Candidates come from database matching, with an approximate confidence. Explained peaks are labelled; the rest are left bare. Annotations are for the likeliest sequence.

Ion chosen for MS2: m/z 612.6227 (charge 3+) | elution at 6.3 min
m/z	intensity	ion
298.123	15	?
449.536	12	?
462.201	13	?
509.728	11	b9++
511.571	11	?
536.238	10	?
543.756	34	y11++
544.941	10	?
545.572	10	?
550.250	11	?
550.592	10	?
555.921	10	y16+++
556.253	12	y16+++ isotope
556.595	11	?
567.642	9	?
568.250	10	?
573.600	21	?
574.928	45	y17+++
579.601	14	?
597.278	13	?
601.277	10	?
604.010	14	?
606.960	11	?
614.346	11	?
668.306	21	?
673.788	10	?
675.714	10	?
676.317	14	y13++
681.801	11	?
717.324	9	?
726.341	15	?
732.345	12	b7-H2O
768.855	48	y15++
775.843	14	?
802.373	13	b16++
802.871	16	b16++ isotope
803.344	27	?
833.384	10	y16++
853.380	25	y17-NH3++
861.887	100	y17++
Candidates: {"IGEGQQHHMGGSKQAGDV": "probable"}
Modifications: none | Calculated monoisotopic mass: 1834.8380 Da | Precursor mass error: +4.5 ppm | Bonds covered: 7 of 17 | Organism: Mus musculus | Residues the ladder does not order: G4-Q5, Q6-H7, H8-M9, G10-G16, D17-V18

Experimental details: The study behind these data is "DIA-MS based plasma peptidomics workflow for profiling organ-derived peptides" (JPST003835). The origin of the sample is Mus musculus. Sample conditions: material: liver; extract: endogenous peptide extract. No enzymatic digestion preceded the measurement of these peptides. Instrument of acquisition: timsTOF HT.